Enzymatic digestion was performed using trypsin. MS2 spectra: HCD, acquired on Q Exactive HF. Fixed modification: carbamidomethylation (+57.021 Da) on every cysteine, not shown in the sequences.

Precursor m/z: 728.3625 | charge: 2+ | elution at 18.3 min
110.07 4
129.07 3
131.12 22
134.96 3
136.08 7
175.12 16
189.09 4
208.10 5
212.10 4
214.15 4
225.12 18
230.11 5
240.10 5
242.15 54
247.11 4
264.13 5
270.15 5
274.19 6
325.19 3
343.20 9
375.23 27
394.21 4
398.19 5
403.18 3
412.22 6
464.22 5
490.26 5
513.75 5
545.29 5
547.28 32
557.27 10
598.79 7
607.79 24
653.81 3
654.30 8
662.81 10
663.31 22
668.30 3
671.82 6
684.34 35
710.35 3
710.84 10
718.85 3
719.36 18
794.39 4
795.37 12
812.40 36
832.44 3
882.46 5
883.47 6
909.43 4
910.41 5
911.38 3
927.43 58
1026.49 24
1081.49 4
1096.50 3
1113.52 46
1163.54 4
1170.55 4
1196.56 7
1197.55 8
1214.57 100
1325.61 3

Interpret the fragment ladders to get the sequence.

The precursor at m/z 728.3625 with charge 2+ has a neutral mass of 1454.710 Da.

The y ions, taken from the C-terminus, build up from water plus a proton (19.018):
y1 175.12: +156.10 = R
y3 375.23: +200.11 = a gap that fits L/I + S, or T + V (order open)
y4 490.26: +115.03 = D
y5 547.28: +57.02 = G
y6 684.34: +137.06 = H
y7 812.40: +128.06 = Q
y8 927.43: +115.03 = D
y9 1026.49: +99.06 = V
y10 1113.52: +87.03 = S
y11 1214.57: +101.05 = T
From the final y ion to the full peptide (MH+): 241.15 = a gap that fits L/I + Q (order open)

Beginning at a proton (1.007), read the b ions from the N-terminus:
b2 242.15: +241.14 = a gap that fits L/I + Q (order open)
b3 343.20: +101.05 = T
b? 1081.49: +738.29 = an unread stretch
How far from the last b ion to MH+ minus water? 356.22 = an unread stretch

What the steps support is [241.14 Da]TSVDQHGD[200.11 Da]R; they leave the rest open.

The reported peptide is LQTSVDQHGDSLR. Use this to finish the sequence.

- LQ: calculated 241.143, observed 241.14
- SL: calculated 200.116, observed 200.11
Total: 1454.711 Da calculated, 1454.710 Da from the precursor.

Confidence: very high
Labelled peaks: {"110.07": "immonium H", "175.12": "y1", "189.09": "internal TS", "212.10": "internal QT-H2O", "214.15": "a2", "225.12": "b2-NH3", "230.11": "internal QT", "242.15": "b2", "325.19": "b3-H2O", "343.20": "b3", "375.23": "y3", "398.19": "y7-NH3++", "412.22": "b4-H2O", "464.22": "y8++", "490.26": "y4", "513.75": "y9++", "547.28": "y5", "557.27": "y10++", "598.79": "y11-H2O++", "607.79": "y11++", "662.81": "y12-H2O++", "663.31": "y12-NH3++", "671.82": "y12++", "684.34": "y6", "719.36": "precursor-H2O++", "794.39": "y7-H2O", "795.37": "y7-NH3", "812.40": "y7", "927.43": "y8", "1026.49": "y9", "1081.49": "b10", "1096.50": "y10-NH3", "1113.52": "y10", "1196.56": "y11-H2O", "1197.55": "y11-NH3", "1214.57": "y11", "1325.61": "y12-NH3"}